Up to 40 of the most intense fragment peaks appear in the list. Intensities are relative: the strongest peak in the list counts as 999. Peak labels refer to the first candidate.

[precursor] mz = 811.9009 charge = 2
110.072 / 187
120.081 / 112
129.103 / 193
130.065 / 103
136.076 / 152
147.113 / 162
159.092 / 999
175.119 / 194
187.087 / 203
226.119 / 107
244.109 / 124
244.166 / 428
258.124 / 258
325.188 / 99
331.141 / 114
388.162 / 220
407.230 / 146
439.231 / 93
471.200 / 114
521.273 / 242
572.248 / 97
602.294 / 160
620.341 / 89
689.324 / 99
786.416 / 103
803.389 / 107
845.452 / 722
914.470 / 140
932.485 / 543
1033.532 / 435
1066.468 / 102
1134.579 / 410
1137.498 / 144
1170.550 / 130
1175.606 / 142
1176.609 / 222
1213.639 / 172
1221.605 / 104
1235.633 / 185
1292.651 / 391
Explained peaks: 147.113 y1 +K; 244.166 y2 +P; 407.230 y3 +Y; 521.273 y4 +N; 620.341 y5 +V; 845.452 y7 +PQ; 932.485 y8 +S; 1033.532 y9 +T; 1134.579 y10 +T; 1235.633 y11 +T; 1292.651 y12 +G; 331.141 b3 +SGW; 388.162 b4 +G; 129.103 y1-18; 914.470 y8-18; 471.200 b5-18; 572.248 b6-18; 803.389 parent-17^2; 226.119 internal PQ; 244.109 internal GW; 325.188 internal PQV; 439.231 internal PQVN; 602.294 internal PQVNY; 136.076 immonium Y; 159.092 immonium W
Peptide: SGWGTTTSPQVNYPK [very likely]
Modified residues: none | Molecular formula: C72H107N19O24 | Share of listed intensity explained: 74% | Stretches of unproven order: S1-W3, P9-Q10

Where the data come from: Organism(s): Homo sapiens. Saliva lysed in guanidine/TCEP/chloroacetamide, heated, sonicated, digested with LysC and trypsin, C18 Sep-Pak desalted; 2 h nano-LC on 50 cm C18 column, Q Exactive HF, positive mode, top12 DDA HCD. Conditions of this sample: material: stimulated saliva; extract: LysC and trypsin digest; method: nano-LC C18 reversed phase, Q Exactive HF, top12 DDA HCD. Ion dissociation was performed by HCD.